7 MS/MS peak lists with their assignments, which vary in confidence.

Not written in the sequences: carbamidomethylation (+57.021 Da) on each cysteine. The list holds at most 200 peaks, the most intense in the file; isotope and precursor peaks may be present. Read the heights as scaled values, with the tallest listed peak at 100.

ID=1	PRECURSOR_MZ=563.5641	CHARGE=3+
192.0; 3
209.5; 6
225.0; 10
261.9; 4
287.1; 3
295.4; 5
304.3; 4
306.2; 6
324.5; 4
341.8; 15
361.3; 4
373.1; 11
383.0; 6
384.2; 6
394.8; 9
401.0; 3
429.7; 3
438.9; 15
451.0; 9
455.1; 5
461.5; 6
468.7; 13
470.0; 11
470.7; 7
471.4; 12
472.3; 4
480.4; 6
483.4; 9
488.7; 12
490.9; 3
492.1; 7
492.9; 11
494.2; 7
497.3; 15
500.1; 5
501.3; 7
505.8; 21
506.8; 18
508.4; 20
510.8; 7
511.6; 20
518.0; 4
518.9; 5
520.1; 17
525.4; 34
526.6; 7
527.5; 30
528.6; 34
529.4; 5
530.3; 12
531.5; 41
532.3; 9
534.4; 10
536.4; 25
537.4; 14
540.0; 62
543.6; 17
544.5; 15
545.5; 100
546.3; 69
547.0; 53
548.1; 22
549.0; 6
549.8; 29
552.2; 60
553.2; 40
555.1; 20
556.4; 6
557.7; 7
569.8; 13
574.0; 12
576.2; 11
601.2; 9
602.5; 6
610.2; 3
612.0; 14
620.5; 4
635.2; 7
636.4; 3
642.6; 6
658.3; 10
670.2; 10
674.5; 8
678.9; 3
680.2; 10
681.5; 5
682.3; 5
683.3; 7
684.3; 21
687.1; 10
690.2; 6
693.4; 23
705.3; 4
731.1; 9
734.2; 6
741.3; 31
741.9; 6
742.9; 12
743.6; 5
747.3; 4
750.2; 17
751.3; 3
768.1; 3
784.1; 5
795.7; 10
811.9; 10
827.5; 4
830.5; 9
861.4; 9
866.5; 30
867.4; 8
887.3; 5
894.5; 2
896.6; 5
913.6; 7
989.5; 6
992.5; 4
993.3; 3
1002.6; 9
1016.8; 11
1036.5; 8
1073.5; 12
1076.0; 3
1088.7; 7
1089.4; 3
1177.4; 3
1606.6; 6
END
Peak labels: 287.1 y2-NH3, 304.3 y2, 470.0 b8++, 471.4 b4, 472.3 b4 isotope, 492.9 y8-H2O++, 505.8 b13+++, 527.5 b9++, 534.4 y4, 536.4 y9-H2O++, 540.0 y13+++, 545.5 y9++, 635.2 y5, 636.4 y5 isotope, 683.3 y11++, 684.3 b12-H2O++, 687.1 b6, 693.4 b12++, 741.3 y12++, 750.2 y6, 751.3 y6 isotope, 1089.4 y9
Candidates:
- AHDFESHDDTTEER: very high
PTMs: none; Chemical formula: C68H97N21O30; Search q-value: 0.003; Peptide ends: one end was not made by the enzyme

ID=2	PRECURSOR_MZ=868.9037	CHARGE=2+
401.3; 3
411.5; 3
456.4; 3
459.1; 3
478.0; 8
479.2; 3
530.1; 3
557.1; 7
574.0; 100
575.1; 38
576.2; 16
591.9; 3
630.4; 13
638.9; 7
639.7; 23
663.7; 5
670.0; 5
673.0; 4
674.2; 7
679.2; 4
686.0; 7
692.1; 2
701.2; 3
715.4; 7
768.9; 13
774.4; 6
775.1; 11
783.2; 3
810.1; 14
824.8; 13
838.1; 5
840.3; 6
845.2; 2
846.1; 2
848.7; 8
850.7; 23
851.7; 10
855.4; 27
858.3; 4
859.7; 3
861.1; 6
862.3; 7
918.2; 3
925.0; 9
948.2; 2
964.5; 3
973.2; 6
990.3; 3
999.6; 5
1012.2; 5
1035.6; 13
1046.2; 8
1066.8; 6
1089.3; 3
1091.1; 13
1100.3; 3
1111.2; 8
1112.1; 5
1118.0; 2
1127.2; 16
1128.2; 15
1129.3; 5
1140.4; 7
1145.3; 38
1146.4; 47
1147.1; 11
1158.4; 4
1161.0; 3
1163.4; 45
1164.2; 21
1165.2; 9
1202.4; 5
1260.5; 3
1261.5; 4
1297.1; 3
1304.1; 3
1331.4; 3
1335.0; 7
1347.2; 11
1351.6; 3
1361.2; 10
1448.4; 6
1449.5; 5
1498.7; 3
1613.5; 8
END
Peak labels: 574.0 y5, 575.1 y5 isotope, 591.9 b6, 673.0 y6, 861.1 y8, 1046.2 b11-H2O, 1127.2 y11-H2O, 1145.3 y11, 1163.4 b12, 1347.2 b14 or y13
Candidates:
- NSSTSN(+0.98)GVQSTVPSTNR: low
- NSSTSNGVQ(+0.98)STVPSTNR: very low
- NSSTSNGVQSTVPSTN(+0.98)R: very low
The doubt is over which residue is modified.
From protein: Sucrose-phosphate synthase (KP509_18G044300, A0A8T2SQR9); Species: Ceratopteris richardii

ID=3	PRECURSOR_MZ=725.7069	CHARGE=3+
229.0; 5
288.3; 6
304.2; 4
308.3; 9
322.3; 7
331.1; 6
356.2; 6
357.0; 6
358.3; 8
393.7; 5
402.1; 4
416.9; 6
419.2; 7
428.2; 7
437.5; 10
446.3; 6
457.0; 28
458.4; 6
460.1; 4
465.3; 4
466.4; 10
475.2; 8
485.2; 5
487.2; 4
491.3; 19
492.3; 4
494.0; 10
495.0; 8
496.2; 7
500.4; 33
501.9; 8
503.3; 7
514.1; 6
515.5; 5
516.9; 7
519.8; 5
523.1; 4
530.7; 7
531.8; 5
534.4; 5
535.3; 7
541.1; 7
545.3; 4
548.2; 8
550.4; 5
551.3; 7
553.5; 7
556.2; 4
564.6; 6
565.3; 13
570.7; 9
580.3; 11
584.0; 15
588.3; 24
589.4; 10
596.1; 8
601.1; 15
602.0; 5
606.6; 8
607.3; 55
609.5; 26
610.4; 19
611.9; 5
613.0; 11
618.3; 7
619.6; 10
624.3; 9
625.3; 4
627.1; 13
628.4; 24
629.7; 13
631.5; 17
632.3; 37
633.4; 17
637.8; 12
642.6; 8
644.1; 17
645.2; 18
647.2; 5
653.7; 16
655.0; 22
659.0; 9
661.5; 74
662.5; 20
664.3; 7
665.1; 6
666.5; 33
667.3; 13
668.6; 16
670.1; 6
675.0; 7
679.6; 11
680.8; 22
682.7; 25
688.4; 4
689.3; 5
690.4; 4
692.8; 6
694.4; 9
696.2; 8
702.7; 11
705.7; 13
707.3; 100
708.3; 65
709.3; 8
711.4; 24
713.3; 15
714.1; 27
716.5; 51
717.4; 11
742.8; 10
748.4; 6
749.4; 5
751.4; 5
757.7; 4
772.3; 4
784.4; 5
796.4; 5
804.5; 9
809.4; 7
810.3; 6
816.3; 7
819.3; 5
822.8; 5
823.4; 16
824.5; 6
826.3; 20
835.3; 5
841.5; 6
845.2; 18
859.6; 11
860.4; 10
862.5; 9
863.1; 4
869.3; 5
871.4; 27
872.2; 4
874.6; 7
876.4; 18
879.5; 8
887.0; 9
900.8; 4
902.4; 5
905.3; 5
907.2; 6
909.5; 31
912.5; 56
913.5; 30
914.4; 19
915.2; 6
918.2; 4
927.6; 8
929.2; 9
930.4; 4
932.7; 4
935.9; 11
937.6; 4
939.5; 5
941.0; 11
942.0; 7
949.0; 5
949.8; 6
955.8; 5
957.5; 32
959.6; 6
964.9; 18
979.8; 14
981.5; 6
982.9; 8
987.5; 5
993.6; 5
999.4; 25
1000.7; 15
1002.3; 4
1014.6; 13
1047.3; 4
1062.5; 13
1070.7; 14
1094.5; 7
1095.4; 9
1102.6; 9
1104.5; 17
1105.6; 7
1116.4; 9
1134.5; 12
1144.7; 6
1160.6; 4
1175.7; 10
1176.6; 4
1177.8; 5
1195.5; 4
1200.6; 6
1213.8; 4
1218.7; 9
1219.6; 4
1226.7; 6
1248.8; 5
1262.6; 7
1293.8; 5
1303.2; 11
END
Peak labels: 229.0 b2, 428.2 y4, 500.4 y9++, 565.3 b5-H2O, 588.3 b10++, 609.5 y11++, 909.5 y16++ or b16++, 912.5 y8, 913.5 y8 isotope, 957.5 b8, 999.4 y9, 1014.6 b18++, 1070.7 y10, 1104.5 b9, 1105.6 b9 isotope, 1175.7 b10, 1176.6 b10 isotope, 1262.6 b11
Candidates:
- DLKPENFLFASPEEEAPLK picked at isotope +1: moderate

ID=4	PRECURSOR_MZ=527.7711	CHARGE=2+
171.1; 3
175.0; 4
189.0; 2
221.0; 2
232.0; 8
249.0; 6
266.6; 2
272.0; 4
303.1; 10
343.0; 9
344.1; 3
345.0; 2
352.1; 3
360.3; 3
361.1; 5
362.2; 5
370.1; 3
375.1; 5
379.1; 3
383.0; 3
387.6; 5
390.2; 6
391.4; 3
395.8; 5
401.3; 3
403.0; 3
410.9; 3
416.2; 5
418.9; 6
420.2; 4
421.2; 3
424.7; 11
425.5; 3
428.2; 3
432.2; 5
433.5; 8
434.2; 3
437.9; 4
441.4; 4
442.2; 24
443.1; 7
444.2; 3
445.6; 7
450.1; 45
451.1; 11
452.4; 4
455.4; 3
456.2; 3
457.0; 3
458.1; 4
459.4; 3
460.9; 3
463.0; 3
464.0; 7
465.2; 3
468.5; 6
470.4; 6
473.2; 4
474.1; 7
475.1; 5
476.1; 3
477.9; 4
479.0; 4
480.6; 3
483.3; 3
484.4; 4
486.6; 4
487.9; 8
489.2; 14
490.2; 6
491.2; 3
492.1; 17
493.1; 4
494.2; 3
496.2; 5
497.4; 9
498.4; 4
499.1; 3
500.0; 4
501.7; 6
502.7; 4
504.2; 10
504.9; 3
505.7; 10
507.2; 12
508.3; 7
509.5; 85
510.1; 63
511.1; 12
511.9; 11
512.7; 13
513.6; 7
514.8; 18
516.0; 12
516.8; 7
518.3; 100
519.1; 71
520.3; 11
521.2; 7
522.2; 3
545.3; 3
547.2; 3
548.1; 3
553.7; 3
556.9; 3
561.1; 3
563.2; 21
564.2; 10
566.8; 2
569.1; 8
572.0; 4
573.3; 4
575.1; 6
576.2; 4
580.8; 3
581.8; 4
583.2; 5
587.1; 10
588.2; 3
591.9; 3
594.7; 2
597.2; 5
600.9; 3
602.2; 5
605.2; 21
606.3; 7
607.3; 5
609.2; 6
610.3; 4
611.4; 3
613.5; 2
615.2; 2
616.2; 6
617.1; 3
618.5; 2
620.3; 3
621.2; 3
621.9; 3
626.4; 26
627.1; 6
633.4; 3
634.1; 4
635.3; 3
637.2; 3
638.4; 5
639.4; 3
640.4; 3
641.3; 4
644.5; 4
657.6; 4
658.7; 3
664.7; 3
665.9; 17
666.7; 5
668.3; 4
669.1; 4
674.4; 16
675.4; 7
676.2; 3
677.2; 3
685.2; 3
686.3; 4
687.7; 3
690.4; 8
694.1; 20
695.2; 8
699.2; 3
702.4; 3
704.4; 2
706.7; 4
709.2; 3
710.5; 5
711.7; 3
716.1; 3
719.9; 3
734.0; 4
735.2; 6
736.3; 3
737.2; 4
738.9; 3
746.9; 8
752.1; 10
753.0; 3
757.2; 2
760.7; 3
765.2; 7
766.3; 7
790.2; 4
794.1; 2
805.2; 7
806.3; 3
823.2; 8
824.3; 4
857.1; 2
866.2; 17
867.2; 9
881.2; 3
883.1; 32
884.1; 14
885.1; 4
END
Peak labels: 175.0 y1, 189.0 b2, 232.0 y2, 272.0 b3-H2O, 303.1 y3, 343.0 b4-H2O, 361.1 b4, 450.1 y4, 451.1 y4 isotope, 492.1 b5, 493.1 b5 isotope, 518.3 prec-H2O++, 563.2 y5, 564.2 y5 isotope, 587.1 b6-H2O, 588.2 b6-H2O isotope, 605.2 b6, 606.3 b6 isotope, 694.1 y6, 695.2 y6 isotope, 752.1 b7, 753.0 b7 isotope, 823.2 b8, 824.3 b8 isotope, 866.2 y8, 867.2 y8 isotope
Candidates:
- STTAMLFAGR: very high
PTMs: none; Chemical formula: C45H75N13O14S; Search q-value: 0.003; From protein: PSI-K (KP509_38G010600, A0A8T2Q2E8); Species: Ceratopteris richardii; Peptide ends: one end was not made by the enzyme

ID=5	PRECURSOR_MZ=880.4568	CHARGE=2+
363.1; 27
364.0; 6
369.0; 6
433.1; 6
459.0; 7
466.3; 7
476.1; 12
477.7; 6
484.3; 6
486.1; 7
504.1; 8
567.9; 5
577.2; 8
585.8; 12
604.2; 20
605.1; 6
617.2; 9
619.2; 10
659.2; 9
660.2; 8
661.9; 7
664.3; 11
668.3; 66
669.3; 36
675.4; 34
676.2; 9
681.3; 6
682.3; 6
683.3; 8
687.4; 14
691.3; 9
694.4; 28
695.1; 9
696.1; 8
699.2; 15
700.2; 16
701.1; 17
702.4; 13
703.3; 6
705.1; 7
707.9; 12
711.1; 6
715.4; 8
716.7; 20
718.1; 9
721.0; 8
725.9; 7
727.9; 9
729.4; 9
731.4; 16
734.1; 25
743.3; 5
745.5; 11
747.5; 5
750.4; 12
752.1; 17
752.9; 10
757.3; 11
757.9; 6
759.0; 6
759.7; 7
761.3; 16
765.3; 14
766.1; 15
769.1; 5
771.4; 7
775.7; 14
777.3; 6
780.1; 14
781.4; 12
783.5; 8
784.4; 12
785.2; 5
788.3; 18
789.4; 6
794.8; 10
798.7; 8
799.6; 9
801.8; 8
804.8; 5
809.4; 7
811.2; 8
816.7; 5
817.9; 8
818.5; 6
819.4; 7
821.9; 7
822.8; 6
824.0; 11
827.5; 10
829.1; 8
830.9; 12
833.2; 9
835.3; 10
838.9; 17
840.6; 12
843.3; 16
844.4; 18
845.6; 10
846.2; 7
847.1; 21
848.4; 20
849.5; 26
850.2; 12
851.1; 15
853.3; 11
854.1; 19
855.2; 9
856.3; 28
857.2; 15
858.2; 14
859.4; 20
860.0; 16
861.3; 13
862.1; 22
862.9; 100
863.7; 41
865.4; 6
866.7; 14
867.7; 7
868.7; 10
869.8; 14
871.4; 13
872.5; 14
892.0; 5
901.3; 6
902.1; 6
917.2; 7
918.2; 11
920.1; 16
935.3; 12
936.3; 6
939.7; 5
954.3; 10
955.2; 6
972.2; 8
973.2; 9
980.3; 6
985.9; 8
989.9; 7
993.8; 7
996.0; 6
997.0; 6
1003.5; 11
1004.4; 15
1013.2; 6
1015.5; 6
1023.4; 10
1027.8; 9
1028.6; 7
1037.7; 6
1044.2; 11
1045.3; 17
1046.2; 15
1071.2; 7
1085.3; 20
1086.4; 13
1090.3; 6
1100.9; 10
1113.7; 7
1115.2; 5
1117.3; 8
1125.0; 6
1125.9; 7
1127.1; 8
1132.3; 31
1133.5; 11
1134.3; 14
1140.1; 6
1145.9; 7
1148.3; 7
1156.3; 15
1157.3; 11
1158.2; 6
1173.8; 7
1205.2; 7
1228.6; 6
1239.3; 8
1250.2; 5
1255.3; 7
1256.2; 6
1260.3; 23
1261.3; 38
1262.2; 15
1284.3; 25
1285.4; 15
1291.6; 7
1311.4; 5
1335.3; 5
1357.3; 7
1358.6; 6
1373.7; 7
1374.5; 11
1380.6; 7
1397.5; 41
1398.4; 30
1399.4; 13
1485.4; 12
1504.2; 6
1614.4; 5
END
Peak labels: 363.1 y3, 364.0 y3 isotope, 369.0 b4-H2O, 476.1 y4, 604.2 y5, 605.1 y5 isotope, 675.4 y6, 676.2 y6 isotope, 757.3 b7, 788.3 y7, 789.4 y7 isotope, 871.4 prec-H2O++, 954.3 b9-H2O, 972.2 b9, 1003.5 y9, 1085.3 b10, 1086.4 b10 isotope, 1132.3 y10, 1133.5 y10 isotope, 1156.3 b11, 1157.3 b11 isotope, 1260.3 y11, 1284.3 b12, 1285.4 b12 isotope, 1397.5 b13, 1398.4 b13 isotope
Candidates:
- SAVEIQESQLAQISEK: very high
PTMs: none; Chemical formula: C74H126N20O29; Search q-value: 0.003; From protein: Uncharacterized protein (KP509_36G009700, A0A8T2QB01); Species: Ceratopteris richardii; Peptide ends: one end was not made by the enzyme

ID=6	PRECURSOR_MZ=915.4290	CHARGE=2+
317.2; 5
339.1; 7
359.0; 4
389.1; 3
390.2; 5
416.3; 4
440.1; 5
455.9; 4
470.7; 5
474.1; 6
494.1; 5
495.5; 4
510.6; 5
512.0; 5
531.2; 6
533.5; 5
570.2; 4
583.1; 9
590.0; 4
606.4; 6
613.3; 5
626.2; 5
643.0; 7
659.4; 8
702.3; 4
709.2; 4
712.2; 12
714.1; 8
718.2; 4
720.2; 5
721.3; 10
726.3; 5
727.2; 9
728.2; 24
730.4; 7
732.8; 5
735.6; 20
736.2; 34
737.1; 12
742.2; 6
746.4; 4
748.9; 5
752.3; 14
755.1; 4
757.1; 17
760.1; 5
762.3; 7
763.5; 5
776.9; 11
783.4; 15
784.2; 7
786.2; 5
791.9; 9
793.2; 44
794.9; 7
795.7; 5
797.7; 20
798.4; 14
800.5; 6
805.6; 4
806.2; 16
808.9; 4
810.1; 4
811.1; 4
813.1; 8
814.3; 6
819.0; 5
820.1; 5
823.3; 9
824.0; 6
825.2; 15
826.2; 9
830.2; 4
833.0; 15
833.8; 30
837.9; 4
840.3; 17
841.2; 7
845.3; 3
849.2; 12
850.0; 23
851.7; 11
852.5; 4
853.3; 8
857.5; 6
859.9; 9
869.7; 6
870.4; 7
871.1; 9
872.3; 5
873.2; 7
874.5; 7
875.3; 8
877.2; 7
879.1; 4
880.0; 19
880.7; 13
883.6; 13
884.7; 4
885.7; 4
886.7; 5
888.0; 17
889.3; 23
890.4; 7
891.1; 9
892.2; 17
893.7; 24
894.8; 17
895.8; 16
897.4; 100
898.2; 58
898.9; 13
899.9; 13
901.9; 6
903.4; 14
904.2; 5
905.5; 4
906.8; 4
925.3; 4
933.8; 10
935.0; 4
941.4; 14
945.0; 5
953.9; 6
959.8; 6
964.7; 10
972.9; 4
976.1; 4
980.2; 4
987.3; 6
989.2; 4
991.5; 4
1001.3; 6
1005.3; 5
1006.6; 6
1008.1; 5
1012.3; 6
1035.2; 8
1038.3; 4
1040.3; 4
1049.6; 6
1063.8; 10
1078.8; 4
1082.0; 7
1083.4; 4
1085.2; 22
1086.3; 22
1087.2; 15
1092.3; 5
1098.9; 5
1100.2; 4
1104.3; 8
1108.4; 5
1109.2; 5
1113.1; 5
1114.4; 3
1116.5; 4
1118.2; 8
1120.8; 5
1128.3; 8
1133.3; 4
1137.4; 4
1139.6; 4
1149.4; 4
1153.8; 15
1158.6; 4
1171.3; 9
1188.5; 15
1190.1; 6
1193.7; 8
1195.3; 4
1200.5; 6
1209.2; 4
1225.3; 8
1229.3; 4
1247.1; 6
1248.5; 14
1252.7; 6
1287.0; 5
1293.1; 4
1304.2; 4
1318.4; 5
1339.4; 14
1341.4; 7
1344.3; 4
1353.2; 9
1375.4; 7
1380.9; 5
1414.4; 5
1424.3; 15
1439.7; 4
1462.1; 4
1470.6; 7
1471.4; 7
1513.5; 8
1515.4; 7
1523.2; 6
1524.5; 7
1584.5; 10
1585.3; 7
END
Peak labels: 317.2 y3, 416.3 y4, 583.1 b6, 702.3 y7, 712.2 b7, 825.2 b8, 826.2 b8 isotope
Candidates:
- ENPNGAELSSETGQVALN: very low

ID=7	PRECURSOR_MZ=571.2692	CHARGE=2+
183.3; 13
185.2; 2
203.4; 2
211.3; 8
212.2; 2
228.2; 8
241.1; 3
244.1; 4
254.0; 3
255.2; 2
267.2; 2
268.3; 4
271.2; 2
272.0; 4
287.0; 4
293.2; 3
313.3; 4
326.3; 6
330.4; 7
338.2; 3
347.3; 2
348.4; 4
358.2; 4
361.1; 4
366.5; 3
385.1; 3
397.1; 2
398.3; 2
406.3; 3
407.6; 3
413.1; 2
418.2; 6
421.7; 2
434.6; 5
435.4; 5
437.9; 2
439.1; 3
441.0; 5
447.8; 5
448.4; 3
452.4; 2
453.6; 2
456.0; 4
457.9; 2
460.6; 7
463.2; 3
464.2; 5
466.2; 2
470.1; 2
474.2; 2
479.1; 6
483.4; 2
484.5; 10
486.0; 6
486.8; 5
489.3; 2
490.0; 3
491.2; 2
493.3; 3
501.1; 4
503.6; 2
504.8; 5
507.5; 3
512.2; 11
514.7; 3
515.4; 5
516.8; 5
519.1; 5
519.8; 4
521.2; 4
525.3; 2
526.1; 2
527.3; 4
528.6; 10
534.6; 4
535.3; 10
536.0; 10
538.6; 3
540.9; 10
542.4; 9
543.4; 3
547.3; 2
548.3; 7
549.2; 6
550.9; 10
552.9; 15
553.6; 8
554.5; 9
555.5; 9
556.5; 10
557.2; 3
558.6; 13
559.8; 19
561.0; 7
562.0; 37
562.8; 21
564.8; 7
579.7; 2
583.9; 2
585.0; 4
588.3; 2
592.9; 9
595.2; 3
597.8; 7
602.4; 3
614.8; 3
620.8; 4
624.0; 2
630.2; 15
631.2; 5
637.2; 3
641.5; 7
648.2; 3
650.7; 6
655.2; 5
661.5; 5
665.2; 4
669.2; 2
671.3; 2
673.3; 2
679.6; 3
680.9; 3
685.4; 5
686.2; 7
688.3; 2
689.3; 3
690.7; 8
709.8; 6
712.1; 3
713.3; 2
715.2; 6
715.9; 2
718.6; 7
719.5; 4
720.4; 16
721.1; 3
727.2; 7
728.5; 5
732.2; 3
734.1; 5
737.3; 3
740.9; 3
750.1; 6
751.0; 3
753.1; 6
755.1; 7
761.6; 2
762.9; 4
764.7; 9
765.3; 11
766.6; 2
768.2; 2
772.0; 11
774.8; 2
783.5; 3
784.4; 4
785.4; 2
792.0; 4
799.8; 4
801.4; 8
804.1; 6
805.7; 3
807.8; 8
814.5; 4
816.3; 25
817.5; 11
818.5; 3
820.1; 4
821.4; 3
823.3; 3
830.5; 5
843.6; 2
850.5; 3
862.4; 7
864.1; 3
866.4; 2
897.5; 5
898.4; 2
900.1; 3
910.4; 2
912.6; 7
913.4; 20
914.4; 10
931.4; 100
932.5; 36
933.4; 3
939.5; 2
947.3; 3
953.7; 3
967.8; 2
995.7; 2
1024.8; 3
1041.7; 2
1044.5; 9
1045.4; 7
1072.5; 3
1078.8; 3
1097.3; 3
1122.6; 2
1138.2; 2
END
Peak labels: 338.2 y2, 501.1 y3, 512.2 b4, 562.0 prec-H2O++, 630.2 y4, 631.2 y4 isotope, 816.3 y5, 817.5 y5 isotope, 913.4 y6-H2O, 914.4 y6-H2O isotope, 931.4 y6, 932.5 y6 isotope, 1044.5 y7, 1045.4 y7 isotope
Candidates:
- PIDWEYYR: very high
PTMs: none; Chemical formula: C55H72N12O15; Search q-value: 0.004; From protein: ATP synthase subunit d, mitochondrial (KP509_35G012400, A0A8T2QER5); Species: Ceratopteris richardii

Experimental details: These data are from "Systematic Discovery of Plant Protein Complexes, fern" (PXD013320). Sample organism: Ceratopteris richardii. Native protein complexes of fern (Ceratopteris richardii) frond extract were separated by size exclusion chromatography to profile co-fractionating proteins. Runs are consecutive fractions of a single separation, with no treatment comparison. Proteolytic enzyme: trypsin. MS/MS acquired on Orbitrap Fusion. Fragment tolerance: 0.5 m/z.